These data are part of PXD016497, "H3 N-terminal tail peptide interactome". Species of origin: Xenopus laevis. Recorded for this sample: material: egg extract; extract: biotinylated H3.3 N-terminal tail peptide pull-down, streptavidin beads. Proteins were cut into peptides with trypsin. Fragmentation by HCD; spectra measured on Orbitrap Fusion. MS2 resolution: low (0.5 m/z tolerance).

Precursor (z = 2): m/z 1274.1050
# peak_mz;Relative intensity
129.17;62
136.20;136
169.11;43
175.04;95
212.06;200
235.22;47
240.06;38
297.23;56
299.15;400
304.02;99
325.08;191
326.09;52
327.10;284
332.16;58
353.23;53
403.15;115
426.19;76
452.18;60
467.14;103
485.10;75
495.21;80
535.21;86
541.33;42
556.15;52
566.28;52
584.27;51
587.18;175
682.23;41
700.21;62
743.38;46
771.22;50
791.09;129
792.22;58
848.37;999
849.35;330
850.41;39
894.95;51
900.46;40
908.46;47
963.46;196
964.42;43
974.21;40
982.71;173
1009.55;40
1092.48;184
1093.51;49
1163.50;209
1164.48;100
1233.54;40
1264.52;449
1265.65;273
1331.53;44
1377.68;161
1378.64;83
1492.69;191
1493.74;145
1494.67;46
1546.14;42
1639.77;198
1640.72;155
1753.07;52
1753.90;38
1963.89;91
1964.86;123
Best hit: YYVSAPNIFDITAEDPSENFVR - almost certain, 99%
Modified residues: none
Elemental formula: C116H167N27O38
Theoretical neutral mass: 2546.1965 Da
Error: -0.4 ppm
Share of listed intensity explained: 68%
Backbone bonds with an ion: 13 of 21
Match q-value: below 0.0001
Source protein: Histone acetyltransferase type B catalytic subunit (hat1.S, A0A8J1M0E1)
Location: 311-332
Precursor neutral mass: 2546.195 Da
Fragment ions: y1 (175.04) | y4 (535.21) | y7 (848.37) | y8 (963.46) | y9 (1092.48) | y10 (1163.50) | y11 (1264.52) | y12 (1377.68) | y13 (1492.69) | y14 (1639.77) | y17 (1963.89) | y17^2 (982.71) | b2 (327.10) | b3 (426.19) | b5 (584.27) | b8 (908.46) | y3-18 (403.15) | b4-18 (495.21) | b5-18 (566.28) | a2 (299.15) | a4 (485.10) | a5 (556.15) | y7 13C (849.35) | y8 13C (964.42) | y9 13C (1093.51) | y10 13C (1164.48) | y12 13C (1378.64) | y13 13C (1493.74) | y14 13C (1640.72) | y17 13C (1964.86)